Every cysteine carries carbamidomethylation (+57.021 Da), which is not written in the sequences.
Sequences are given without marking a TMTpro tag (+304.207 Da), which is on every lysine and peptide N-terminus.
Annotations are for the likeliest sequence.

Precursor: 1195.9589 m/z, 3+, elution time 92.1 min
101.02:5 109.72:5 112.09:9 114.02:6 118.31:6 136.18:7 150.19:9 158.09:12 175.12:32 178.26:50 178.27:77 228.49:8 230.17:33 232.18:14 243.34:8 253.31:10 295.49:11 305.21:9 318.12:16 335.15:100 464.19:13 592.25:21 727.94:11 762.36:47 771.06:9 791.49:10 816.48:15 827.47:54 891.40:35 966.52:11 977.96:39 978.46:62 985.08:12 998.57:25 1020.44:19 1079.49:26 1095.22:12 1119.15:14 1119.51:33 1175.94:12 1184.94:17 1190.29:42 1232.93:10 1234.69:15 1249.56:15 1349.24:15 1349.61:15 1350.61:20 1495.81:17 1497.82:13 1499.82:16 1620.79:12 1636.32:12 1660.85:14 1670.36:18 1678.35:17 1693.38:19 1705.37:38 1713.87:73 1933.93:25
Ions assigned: 112.09 -> imm. R-NH3 | 158.09 -> y1-NH3 | 175.12 -> y1 | 305.21 -> whole tag | 318.12 -> y2-NH3 | 335.15 -> y2 | 464.19 -> y3 | 592.25 -> y4 | 762.36 -> y6 | 827.47 -> b6²⁺ | 891.40 -> y7 | 998.57 -> b9²⁺ | 1020.44 -> y8 | 1119.15 -> b11²⁺ | 1119.51 -> y9 | 1190.29 -> precursor-NH3³⁺ | 1349.61 -> y11 | 1350.61 -> y11 isotope | 1497.82 -> b18²⁺
Peptide: KKMESDLTQLQTEVEEAVQECR with a sodium ion in place of a proton (+21.982 Da); the site is not settled
Reliability: high
Protein: Myosin-6 (Myh6, Q02566); Location: 1730-1751; Organism: Mus musculus; Measured neutral mass: 3584.855 Da

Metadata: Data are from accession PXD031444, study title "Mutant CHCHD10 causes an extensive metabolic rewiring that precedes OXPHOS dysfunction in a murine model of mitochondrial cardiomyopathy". Sample source (organism): Mus musculus. Recorded for this sample: material: heart. The proteins had been digested by trypsin. Instrument: Orbitrap Fusion Lumos, HCD.